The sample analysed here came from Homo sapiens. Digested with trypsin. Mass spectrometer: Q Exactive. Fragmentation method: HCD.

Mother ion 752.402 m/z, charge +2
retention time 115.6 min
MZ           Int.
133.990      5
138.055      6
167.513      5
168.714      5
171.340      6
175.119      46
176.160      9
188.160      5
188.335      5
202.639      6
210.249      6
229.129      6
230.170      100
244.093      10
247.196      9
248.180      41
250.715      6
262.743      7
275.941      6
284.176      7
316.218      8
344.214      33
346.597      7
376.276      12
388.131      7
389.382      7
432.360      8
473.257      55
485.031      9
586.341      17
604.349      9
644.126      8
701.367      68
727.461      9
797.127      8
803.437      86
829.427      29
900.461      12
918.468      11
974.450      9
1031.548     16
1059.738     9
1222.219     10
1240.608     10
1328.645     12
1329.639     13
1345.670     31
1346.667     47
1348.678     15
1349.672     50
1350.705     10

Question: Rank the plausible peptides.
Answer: {"[TMT6plex]-NELDQAGSTLAR": 0.99}

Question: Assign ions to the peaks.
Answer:
| m/z | ion |
|---|---|
| 175.119 | y1 |
| 229.129 | y2-NH3 |
| 230.170 | whole tag |
| 244.093 | int DQ |
| 316.218 | a1 |
| 344.214 | b1 |
| 473.257 | b2 |
| 586.341 | b3 |
| 701.367 | b4 |
| 803.437 | y8 |
| 829.427 | b5 |
| 900.461 | b6 |
| 918.468 | y9 |
| 1031.548 | y10 |

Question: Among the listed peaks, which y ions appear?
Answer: y1, y8, y9 and y10.

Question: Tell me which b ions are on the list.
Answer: b1, b2, b3, b4, b5 and b6.

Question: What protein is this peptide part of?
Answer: Heme oxygenase 2 (HMOX2, P30519), residues 235 to 246.